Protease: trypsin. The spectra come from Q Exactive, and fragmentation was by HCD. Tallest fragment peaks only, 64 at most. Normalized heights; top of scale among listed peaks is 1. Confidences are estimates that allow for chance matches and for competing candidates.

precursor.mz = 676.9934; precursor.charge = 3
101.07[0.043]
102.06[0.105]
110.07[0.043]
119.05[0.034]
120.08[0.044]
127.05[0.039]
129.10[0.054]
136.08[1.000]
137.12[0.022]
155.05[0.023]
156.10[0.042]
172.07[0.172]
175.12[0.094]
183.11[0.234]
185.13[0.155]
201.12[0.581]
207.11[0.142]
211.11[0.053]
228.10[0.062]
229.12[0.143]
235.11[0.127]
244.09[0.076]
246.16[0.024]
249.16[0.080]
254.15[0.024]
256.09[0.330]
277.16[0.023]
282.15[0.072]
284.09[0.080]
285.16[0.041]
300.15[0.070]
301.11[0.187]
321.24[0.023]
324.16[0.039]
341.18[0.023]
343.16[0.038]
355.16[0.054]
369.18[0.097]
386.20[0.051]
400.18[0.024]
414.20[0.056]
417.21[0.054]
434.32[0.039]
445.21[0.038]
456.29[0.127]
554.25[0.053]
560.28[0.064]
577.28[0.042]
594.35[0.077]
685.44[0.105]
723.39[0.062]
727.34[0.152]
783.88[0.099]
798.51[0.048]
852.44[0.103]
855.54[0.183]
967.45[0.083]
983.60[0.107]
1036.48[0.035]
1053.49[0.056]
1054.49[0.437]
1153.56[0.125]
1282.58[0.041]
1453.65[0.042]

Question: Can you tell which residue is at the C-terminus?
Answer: The residue is arginine (R).

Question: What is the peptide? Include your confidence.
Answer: EVAYLGNEVSDEEC(cam)LK(+8)R(+10) - 99%

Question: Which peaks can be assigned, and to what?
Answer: 136.08 imm. Y; 201.12 a2; 1054.49 y8; 301.11 internal GNE; 172.07 internal GN; 185.13 y1; 727.34 y12^2; 229.12 b2; 207.11 internal AY-CO; 235.11 internal AY; 1153.56 y9; 102.06 a1; 852.44 y6; 783.88 y13^2; 967.45 y7; 249.16 internal YL-CO; 594.35 y4; 244.09 internal NE; 282.15 b3-H2O; 300.15 b3; 723.39 y5; 414.20 internal LGNE; 211.11 b2-H2O; 1453.65 y12; 577.28 y9^2; 1282.58 y10; 285.16 internal LGN; 434.32 y3; 343.16 internal NEV; 445.21 b4-H2O; 1036.48 y8-H2O; 400.18 internal GNEV; 277.16 internal YL; 321.24 y2

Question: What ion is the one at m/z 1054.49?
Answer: Ion: y8. m/z: 1054.49. Corresponds to the last 8 residues (SDEECLKR), charge 1+.

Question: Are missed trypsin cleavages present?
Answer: Zero missed sites.

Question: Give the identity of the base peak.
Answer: At m/z 136.08: imm. Y, corresponding to the immonium ion of tyrosine.